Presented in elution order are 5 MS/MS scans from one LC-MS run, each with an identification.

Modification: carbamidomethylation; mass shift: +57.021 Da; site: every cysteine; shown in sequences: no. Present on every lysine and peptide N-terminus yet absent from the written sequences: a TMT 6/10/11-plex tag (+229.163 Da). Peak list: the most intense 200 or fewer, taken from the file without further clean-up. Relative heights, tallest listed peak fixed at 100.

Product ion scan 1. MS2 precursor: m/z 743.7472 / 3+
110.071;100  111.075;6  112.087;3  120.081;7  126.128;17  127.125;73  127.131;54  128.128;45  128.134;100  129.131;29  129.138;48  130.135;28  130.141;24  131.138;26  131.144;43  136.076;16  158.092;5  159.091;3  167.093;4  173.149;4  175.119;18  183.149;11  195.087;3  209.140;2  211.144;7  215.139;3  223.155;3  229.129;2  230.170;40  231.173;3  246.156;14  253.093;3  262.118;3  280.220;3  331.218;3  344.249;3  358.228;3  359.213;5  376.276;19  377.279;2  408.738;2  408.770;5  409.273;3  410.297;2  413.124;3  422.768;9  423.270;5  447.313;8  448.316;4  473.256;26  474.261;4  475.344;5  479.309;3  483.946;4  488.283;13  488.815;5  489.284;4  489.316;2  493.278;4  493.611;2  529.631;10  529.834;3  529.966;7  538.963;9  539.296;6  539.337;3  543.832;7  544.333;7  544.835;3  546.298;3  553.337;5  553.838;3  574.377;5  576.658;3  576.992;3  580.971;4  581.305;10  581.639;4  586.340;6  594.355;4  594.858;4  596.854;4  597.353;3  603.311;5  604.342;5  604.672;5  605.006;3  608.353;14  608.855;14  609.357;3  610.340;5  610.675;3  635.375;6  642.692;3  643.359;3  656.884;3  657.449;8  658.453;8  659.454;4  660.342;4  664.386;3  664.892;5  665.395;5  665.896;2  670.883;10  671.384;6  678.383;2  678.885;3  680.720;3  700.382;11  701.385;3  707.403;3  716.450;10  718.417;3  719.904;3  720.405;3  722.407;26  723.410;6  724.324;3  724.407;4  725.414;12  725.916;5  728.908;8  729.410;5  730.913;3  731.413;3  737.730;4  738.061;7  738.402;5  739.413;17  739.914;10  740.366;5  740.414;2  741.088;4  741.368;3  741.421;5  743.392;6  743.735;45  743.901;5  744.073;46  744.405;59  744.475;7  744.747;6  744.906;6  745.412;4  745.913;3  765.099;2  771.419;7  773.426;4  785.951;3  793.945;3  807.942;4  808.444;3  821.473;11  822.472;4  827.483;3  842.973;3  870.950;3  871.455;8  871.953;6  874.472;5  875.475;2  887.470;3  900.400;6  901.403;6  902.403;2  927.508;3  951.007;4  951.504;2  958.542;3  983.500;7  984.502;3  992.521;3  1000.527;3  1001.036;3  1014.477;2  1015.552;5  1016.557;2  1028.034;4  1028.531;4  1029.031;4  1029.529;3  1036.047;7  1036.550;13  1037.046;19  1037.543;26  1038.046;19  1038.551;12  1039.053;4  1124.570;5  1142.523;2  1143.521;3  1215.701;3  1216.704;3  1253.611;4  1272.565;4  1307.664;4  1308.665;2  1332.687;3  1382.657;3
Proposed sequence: FKIEESYTLNSNLGR
Confidence: very strong
Peak identities:
tag reporter	128.134
tag reporter	127.125
tag reporter	127.131
tag reporter	129.138
tag reporter	128.128
tag reporter	131.144
tag ion	230.170
tag reporter	129.131
tag reporter	130.135
y9	1037.543
tag reporter	131.138
tag reporter	130.141
y1	175.119
tag reporter	126.128
imm. Y	136.076
y9+i	1038.551
b8(2+)	728.908
imm. F	120.081
b8(2+)+i	729.410
b5(2+)	553.337
b4(2+)	488.815
y1-NH3	158.092
y10	1124.570
y8	874.472
b6(2+)	596.854
y7	773.426
y6	660.342
y11	1253.611
b6(2+)+i	597.353
b8-H2O(2+)	719.904
tag ion+i	231.173
imm. R-NH3	112.087
b5(2+)+i	553.838
b8-H2O(2+)+i	720.405
y5	546.298
b7(2+)+i	678.885
y12	1382.657
y8+i	875.475
b7(2+)	678.383
b4(2+)+i	489.316
Probable second peptide in the scan: GADINAPDKHHITPLLSAVYEGHVSCVK (5+), giving b2 358.228, y1 376.276, b3 473.256, y2 475.344, b4 586.340, y3 635.375, b5 700.382, y4 722.407, b6 771.419, y5 821.473, b8 983.500, y7 1015.552, y9 1307.664

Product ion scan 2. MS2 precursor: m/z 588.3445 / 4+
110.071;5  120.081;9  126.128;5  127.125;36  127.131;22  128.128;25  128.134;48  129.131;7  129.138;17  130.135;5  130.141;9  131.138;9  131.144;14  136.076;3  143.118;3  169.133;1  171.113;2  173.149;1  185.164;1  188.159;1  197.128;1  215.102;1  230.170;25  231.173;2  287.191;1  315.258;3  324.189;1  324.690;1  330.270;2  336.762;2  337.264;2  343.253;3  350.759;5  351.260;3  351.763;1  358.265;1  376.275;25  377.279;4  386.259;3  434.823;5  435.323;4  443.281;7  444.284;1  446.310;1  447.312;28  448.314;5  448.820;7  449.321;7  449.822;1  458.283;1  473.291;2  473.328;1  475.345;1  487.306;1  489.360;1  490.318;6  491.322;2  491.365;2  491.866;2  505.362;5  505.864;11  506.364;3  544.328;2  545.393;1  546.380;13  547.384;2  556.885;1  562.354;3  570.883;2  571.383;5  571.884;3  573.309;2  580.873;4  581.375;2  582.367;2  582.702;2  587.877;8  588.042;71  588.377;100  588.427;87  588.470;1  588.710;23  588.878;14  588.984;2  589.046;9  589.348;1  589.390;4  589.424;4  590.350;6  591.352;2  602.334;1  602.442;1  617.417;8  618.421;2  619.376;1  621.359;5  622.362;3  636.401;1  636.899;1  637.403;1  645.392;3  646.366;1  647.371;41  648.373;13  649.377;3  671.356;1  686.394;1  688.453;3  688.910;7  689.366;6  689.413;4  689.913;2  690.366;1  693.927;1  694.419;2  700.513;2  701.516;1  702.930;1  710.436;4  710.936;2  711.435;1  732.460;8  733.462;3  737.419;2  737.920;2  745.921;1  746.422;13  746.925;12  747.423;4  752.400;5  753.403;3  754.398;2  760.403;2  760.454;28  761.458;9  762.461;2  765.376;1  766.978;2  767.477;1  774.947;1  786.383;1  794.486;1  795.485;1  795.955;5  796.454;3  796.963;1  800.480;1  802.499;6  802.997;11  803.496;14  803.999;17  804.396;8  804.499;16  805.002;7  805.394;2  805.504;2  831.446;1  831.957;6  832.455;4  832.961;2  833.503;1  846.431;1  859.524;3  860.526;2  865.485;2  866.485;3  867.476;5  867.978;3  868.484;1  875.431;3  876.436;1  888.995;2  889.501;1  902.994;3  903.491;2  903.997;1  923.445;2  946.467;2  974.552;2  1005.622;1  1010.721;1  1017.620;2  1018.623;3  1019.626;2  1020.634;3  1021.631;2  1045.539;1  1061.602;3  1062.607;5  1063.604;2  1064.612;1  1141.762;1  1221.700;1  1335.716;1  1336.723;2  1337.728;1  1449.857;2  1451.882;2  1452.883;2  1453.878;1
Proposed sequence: GVGFGLVDSEKDAAVAK
Confidence: very strong
Peak identities:
tag reporter	128.134
b5	647.371
tag reporter	127.125
y2	447.312
b6	760.454
y1	376.275
tag reporter	128.128
tag ion	230.170
tag reporter	127.131
tag reporter	129.138
tag reporter	131.144
y10(2+)	746.422
y3	546.380
b5+i	648.373
y10(2+)+i	746.925
b6+i	761.458
tag reporter	131.138
tag reporter	130.141
imm. F	120.081
a6	732.460
y4	617.417
b3	443.281
tag reporter	129.131
y9(2+)	688.910
b4	590.350
b12(2+)	831.957
internal-DSEK	689.366
y11(2+)	795.955
tag reporter	126.128
b13(2+)	867.476
y2+i	448.314
tag reporter	130.135
b12(2+)+i	832.455
y9(2+)+i	689.413
y10(2+)+2i	747.423
y7(2+)	580.873
y1+i	377.279
y5	688.453
a4	562.354
internal-GL-CO	143.118
b5+2i	649.377
a6+i	733.462
b13(2+)+i	867.978
b2	386.259
b7	859.524
y8(2+)	645.392
y11(2+)+i	796.454
b14(2+)	902.994
tag ion+i	231.173
y3+i	547.384
b12(2+)+2i	832.961
internal-KD	473.291
internal-KDA	544.328
internal-GL	171.113
b6+2i	762.461
y4+i	618.421
y10-H2O(2+)+i	737.920
b7+i	860.526
b4+i	591.352
y10-H2O(2+)	737.419
b8	974.552
y9(2+)+2i	689.913
b14(2+)+i	903.491
y7(2+)+i	581.375
y11(2+)+2i	796.963
internal-EKD	602.334
b13(2+)+2i	868.484
a5	619.376
internal-EK	487.306
b14(2+)+2i	903.997
b1	287.191
internal-DSEK+i	690.366
internal-VD	215.102
a2	358.265
b3+i	444.284
Probable second peptide in the scan: IKPVLMMNK (3+), giving y2 490.318, y3 621.359, b2 700.513, y4 752.400, y5 865.485, y7 1061.602

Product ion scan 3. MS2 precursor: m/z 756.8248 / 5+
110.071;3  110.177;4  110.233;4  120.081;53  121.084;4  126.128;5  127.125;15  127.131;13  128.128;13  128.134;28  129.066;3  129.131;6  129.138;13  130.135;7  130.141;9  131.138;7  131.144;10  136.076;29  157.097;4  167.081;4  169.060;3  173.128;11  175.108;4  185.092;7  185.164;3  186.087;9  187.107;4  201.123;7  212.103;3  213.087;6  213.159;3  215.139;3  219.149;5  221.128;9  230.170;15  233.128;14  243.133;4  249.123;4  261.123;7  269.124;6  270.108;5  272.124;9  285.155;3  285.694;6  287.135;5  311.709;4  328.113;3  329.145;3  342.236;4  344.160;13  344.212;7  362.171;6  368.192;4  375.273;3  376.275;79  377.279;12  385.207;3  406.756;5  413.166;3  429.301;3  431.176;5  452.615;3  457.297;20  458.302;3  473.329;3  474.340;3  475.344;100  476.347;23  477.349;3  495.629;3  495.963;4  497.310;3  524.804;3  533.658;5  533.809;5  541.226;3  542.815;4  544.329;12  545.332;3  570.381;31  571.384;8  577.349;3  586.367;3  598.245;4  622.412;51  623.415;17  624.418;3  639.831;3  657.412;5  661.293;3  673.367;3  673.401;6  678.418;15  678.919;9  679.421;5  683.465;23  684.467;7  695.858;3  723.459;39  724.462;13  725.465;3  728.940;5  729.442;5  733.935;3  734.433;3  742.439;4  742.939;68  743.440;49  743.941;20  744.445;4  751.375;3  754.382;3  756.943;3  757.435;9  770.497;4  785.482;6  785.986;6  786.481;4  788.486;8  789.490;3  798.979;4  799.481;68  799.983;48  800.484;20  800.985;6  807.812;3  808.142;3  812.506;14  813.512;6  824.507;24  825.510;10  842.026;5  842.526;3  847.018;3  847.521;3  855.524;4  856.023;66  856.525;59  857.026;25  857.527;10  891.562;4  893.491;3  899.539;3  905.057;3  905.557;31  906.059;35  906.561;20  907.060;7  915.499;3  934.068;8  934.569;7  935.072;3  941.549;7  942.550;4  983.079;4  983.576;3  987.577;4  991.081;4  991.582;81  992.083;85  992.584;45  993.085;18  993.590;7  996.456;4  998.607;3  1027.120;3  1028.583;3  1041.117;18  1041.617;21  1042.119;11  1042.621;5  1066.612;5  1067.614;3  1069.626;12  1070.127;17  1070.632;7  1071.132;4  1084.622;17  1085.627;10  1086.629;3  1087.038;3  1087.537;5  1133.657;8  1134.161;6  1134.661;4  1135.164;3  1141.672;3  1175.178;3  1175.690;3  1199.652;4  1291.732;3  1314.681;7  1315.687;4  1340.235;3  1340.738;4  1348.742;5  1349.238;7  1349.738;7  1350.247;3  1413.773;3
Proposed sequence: NIILEEGKEILVGDVGQTVDDPYTTFVK
Confidence: very strong
Peak identities:
y2	475.344
b14(2+)+i	992.083
b14(2+)	991.582
y1	376.275
b9(2+)	742.939
b10(2+)	799.481
b11(2+)	856.023
b11(2+)+i	856.525
imm. F	120.081
y3	622.412
b9(2+)+i	743.440
b10(2+)+i	799.983
b14(2+)+2i	992.584
y4	723.459
b12(2+)+i	906.059
b12(2+)	905.557
b3	570.381
imm. Y	136.076
tag reporter	128.134
b11(2+)+2i	857.026
y5	824.507
b4	683.465
y2+i	476.347
b15(2+)+i	1041.617
b10(2+)+2i	800.484
b9(2+)+2i	743.941
b12(2+)+2i	906.561
b2	457.297
b15(2+)	1041.117
b14(2+)+3i	993.085
y7	1084.622
y3+i	623.415
b16(2+)+i	1070.127
tag reporter	127.125
b8(2+)	678.418
tag ion	230.170
internal-PY-CO	233.128
b5	812.506
internal-PYT-H2O	344.160
tag reporter	129.138
tag reporter	127.131
tag reporter	128.128
y4+i	724.462
internal-EGK	544.329
y1+i	377.279
b16(2+)	1069.626
internal-TV-CO	173.128
b15(2+)+2i	1042.119
y7+i	1085.627
b11(2+)+3i	857.527
y5+i	825.510
tag reporter	131.144
internal-TF-CO	221.128
b8(2+)+i	678.919
internal-VGD	272.124
internal-GQ	186.087
tag reporter	130.141
b17(2+)	1133.657
b13(2+)	934.068
b3+i	571.384
b16(2+)+2i	1070.632
internal-TV	201.123
internal-DP-CO	185.092
b21(2+)+i	1349.238
internal-PY	261.123
b12(2+)+3i	907.060
tag reporter	131.138
b4+i	684.467
b13(2+)+i	934.569
tag reporter	130.135
b1	344.212
y9	1314.681
b21(2+)+2i	1349.738
b6	941.549
internal-GQT-H2O	269.124
b5+i	813.512
b10(2+)+3i	800.985
b17(2+)+i	1134.161
internal-PYT	362.171
internal-DP	213.087
tag reporter	129.131
y7-H2O(2+)	533.809
internal-GQT	287.135
internal-TVDD	431.176
y7-H2O	1066.612
b15(2+)+3i	1042.621
tag reporter	126.128
b8(2+)+2i	679.421
internal-GKEI	657.412
b21(2+)	1348.742
b9(2+)+3i	744.445
b6+i	942.550
imm. F+i	121.084
y7(2+)	542.815
b17(2+)+2i	1134.661
y9+i	1315.687
internal-TF	249.123
internal-LE	243.133
y6	987.577
b16(2+)+3i	1071.132
y3(2+)	311.709
internal-VG	157.097
b21-NH3(2+)+i	1340.738
y8	1199.652
b18-H2O(2+)+i	1175.690
b2+i	458.302
internal-EEGK	673.367
b13(2+)+2i	935.072
internal-DDP	328.113
internal-LV	213.159
internal-LV-CO	185.164
b18-H2O(2+)	1175.178
b21-NH3(2+)	1340.235
b9-NH3(2+)	734.433
internal-GDVG	329.145
b11-H2O(2+)	847.018
y7-H2O+i	1067.614
internal-LVGD	385.207
y3+2i	624.418
a2	429.301
b21(2+)+3i	1350.247
y4+2i	725.465
internal-LE-CO	215.139
b9-H2O(2+)	733.935
b11-H2O(2+)+i	847.521
y2+2i	477.349
b17(2+)+3i	1135.164
internal-VGQ	285.155
y7+2i	1086.629
internal-EGK+i	545.332

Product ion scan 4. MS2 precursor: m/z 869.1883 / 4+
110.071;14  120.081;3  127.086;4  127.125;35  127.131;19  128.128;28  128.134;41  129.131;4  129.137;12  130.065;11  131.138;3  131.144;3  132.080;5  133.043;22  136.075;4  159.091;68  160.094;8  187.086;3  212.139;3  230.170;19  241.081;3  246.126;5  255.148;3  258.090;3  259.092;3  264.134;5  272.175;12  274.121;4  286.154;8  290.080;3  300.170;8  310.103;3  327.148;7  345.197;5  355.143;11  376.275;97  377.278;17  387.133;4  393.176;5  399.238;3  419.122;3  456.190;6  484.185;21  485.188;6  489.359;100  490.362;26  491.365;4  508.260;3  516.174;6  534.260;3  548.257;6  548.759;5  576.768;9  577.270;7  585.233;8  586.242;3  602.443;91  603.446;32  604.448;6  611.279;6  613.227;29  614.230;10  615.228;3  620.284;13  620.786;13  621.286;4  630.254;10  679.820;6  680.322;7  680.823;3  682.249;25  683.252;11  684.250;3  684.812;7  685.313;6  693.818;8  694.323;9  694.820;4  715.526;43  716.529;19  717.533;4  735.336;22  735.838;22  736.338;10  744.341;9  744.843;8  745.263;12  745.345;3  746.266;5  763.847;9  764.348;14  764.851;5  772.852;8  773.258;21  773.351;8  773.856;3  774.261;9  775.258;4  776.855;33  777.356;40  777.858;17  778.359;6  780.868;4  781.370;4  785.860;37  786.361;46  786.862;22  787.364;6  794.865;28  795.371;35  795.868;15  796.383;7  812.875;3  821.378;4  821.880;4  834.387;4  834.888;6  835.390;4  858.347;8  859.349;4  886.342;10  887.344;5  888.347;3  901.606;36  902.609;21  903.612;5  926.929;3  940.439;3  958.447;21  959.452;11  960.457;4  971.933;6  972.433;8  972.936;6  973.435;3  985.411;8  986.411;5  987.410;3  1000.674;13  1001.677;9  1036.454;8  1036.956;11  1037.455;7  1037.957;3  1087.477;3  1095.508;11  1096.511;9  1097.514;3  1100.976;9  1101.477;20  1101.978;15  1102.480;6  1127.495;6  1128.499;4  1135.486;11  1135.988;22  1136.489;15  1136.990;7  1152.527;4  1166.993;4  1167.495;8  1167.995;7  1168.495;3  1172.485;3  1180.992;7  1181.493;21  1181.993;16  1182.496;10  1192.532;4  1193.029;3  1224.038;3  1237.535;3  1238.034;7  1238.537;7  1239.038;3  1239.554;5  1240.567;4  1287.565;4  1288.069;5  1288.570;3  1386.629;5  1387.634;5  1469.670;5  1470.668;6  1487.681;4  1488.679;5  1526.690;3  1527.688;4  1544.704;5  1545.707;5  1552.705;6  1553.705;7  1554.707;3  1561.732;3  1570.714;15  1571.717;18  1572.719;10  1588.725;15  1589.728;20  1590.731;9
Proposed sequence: DYWTYHGSFTTPPCEECIVWLLLK
Confidence: very strong
Peak identities:
y2	489.359
y1	376.275
y3	602.443
imm. W	159.091
b11-H2O(2+)+i	786.361
y4	715.526
tag reporter	128.134
b11-H2O(2+)	785.860
y5	901.606
tag reporter	127.125
b11(2+)+i	795.371
y3+i	603.446
internal-PPCEE	613.227
tag reporter	128.128
b11(2+)	794.865
y2+i	490.362
b10-H2O(2+)+i	735.838
imm. C(cam)	133.043
b10-H2O(2+)	735.336
b11-H2O(2+)+2i	786.862
internal-PPCE	484.185
b5	958.447
internal-PPCEEC	773.258
y5+i	902.609
b16(2+)+i	1101.477
b11+i	1589.728
y4+i	716.529
tag ion	230.170
tag reporter	127.131
b11-H2O+i	1571.717
y1+i	377.278
b16(2+)+2i	1101.978
b11	1588.725
b11(2+)+2i	795.868
b11-H2O	1570.714
imm. H	110.071
b8(2+)	620.284
y6	1000.674
b8(2+)+i	620.786
tag reporter	129.137
internal-WL-CO	272.175
b5+i	959.452
b6	1095.508
b15(2+)+i	1036.956
internal-PPC	355.143
internal-PPCEE+i	614.230
b10-H2O(2+)+2i	736.338
b11-H2O+2i	1572.719
b7(2+)	576.768
b16(2+)	1100.976
b10(2+)	744.341
b6+i	1096.511
internal-PPCEEC+i	774.261
y6+i	1001.677
b11+2i	1590.731
b9(2+)+i	694.323
b14(2+)+i	972.433
internal-VW	286.154
internal-WL	300.170
b10(2+)+i	744.843
b9(2+)	693.818
b15(2+)	1036.454
imm. W+i	160.094
b17(2+)	1180.992
b18(2+)+2i	1238.537
b18(2+)+i	1238.034
b7(2+)+i	577.270
b15(2+)+2i	1037.455
b9-H2O(2+)	684.812
b12-H2O(2+)+i	834.888
y3+2i	604.448
b6(2+)	548.257
internal-TPPC	456.190
b14(2+)+2i	972.936
b16(2+)+3i	1102.480
b14(2+)	971.933
b8-H2O(2+)	611.279
b10-H2O+i	1470.668
b11-H2O(2+)+3i	787.364
internal-PCEE	516.174
b9-H2O(2+)+i	685.313
internal-PPCE+i	485.188
b1	345.197
internal-CI-CO	246.126
b10-H2O	1469.670
internal-GSFT	393.176
b10+i	1488.679
y5+2i	903.612
b6(2+)+i	548.759
b9+i	1387.634
b9	1386.629
internal-PCE	387.133
b12-H2O(2+)	834.387
b8(2+)+2i	621.286
b12-H2O(2+)+2i	835.390
y2+2i	491.365
b10	1487.681
tag reporter	129.131
b7	1152.527
y4+2i	717.533
imm. Y	136.075
internal-CI	274.121
b9(2+)+2i	694.820
internal-PPCEEC+2i	775.258
b5+2i	960.457
b6+2i	1097.514
tag reporter	131.138
b14(2+)+3i	973.435
b2	508.260
b15(2+)+3i	1037.957
imm. F	120.081
internal-EE	259.092
internal-CEE	419.122
b5-H2O	940.439
internal-PC	258.090
internal-CE	290.080
b10(2+)+2i	745.345
tag reporter	131.144
b18(2+)+3i	1239.038
internal-IVW	399.238
internal-EE-H2O	241.081
b18(2+)	1237.535

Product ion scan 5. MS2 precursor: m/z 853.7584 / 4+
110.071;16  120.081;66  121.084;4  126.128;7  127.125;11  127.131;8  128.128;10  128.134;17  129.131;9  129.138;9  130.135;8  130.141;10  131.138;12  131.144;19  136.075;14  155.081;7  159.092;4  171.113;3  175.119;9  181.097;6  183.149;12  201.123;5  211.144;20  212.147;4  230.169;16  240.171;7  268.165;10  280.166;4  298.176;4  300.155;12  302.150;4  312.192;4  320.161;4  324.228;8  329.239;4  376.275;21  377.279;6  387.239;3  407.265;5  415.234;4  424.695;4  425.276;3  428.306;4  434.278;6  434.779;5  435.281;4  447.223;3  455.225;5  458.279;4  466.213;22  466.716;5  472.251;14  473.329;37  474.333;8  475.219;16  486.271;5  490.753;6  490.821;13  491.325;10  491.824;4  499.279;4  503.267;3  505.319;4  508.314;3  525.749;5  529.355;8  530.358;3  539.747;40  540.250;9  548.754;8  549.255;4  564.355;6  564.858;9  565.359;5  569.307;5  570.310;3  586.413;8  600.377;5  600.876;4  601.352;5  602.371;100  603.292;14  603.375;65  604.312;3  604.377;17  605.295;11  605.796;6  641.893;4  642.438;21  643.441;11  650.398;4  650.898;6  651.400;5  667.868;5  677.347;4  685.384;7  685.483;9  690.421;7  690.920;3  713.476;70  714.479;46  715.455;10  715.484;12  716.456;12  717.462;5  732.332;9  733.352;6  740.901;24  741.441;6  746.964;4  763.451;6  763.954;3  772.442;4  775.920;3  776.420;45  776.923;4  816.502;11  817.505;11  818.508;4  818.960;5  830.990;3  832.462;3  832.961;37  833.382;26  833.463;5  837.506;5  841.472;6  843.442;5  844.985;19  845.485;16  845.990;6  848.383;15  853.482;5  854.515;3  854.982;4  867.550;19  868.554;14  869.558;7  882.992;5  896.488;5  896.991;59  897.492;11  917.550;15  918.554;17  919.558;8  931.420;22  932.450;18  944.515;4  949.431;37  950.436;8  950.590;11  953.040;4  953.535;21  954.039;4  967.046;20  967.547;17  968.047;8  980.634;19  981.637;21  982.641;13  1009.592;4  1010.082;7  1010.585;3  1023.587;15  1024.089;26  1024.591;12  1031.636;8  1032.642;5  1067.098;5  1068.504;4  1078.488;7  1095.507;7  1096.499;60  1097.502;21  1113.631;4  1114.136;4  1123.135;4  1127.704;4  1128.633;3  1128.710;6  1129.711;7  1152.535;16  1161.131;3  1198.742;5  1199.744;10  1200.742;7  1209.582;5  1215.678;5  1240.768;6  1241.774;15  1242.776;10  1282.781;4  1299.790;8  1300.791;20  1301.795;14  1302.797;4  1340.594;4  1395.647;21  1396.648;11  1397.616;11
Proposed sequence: LDLLGNPKESYPFLPTVIDGVVLPK
Confidence: strong
Peak identities:
imm. F	120.081
y2	473.329
b14(2+)+i	1024.089
y1	376.275
b13(2+)	967.046
tag reporter	131.144
b11(2+)	844.985
tag reporter	128.134
b13(2+)+i	967.547
tag ion	230.169
b11(2+)+i	845.485
b14(2+)	1023.587
imm. Y	136.075
b14(2+)+2i	1024.591
tag reporter	131.138
tag reporter	127.125
tag reporter	130.141
tag reporter	128.128
y4	685.483
tag reporter	129.138
tag reporter	129.131
y3	586.413
b13(2+)+2i	968.047
tag reporter	127.131
y2+i	474.333
tag reporter	130.135
tag reporter	126.128
b11(2+)+2i	845.990
b10(2+)	763.451
y1+i	377.279
b6-H2O	837.506
b2	458.279
imm. F+i	121.084
b16-H2O(2+)+i	1114.136
b16-H2O(2+)	1113.631
b10(2+)+i	763.954
Probable second peptide in the scan: LAASEAATAISHQAIQILGGMGYVTEMPAER (4+), giving y1 175.119, y4 472.251, y5 603.292, y6 732.332, b6 772.442, y7 833.382, y8 932.450, y9 1095.507, y10 1152.535, b11 1215.678, y12 1340.594, y13 1397.616

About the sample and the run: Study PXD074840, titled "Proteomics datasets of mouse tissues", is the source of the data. The sample was obtained from Mus musculus. Tissue-resolved proteome and N-glycoproteome atlas of adult male and female C57BL/6N mice across many tissues. Each tissue was analysed as a TMT 11-plex set of five males and five females plus a pooled reference. Conditions of this sample: strain: C57BL/6N; sex: male and female mixed in TMT set. The digesting enzyme was trypsin. Fragmentation was carried out by HCD, with Orbitrap Exploris 240 as the instrument.